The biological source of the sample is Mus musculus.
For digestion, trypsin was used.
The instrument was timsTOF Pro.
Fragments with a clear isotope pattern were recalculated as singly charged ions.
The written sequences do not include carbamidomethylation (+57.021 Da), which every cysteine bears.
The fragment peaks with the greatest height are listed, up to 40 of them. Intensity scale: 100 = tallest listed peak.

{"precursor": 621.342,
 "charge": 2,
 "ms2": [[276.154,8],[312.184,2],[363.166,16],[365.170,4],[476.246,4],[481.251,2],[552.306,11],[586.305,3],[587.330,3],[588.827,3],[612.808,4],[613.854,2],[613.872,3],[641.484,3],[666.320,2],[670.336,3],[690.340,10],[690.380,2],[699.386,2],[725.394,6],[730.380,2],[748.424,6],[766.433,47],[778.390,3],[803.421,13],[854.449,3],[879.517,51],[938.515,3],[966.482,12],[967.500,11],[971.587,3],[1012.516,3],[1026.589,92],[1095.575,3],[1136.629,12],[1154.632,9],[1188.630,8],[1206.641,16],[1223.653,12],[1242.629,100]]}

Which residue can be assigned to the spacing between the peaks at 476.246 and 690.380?
The separation is 214.134, consistent with lysine (K) with hydroxyisobutyrylation at residue mass 214.132.

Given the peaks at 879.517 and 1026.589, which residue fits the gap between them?
Observed 147.072, residue mass 147.068, matched to phenylalanine (F).

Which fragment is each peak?
m/z 276.154: y2
m/z 363.166: b3
m/z 476.246: b4
m/z 552.306: y4
m/z 690.380: b5
m/z 748.424: y5-H2O
m/z 766.433: y5
m/z 879.517: y6
m/z 1026.589: y7
m/z 1095.575: b8
m/z 1136.629: y8-H2O
m/z 1154.632: y8

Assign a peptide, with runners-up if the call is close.
1) SQFLK(hib)YIEK (good, 90%)